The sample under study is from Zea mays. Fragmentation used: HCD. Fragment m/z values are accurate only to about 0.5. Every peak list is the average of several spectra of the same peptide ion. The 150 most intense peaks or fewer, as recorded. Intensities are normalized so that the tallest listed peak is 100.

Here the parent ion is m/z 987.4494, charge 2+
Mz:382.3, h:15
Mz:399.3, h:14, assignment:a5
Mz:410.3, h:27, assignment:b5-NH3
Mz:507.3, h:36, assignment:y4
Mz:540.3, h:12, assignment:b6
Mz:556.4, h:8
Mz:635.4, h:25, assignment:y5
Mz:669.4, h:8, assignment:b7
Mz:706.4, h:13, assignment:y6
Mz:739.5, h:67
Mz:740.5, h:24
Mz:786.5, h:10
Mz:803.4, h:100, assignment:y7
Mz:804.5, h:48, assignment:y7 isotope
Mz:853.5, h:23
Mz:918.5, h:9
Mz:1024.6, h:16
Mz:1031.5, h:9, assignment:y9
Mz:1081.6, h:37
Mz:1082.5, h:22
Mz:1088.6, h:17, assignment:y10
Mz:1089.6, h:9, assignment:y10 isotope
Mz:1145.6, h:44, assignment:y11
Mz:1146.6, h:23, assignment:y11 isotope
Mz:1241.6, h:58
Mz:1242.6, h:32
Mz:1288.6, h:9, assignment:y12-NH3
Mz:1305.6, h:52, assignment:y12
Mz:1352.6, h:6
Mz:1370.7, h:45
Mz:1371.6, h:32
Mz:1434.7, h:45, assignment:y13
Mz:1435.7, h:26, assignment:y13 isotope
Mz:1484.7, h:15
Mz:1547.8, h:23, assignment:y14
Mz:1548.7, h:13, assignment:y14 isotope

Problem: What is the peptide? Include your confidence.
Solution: AINGALEC[Carbamidomethyl]GGNNPAQM[Oxidation]NAR
Probability correct: 99%

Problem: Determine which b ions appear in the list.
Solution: b6 and b7.

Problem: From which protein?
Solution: Endochitinase B (CHIB, P29023), residues 242 to 260.

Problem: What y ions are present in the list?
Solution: y4, y5, y6, y7, y9, y10, y11, y12, y13 and y14.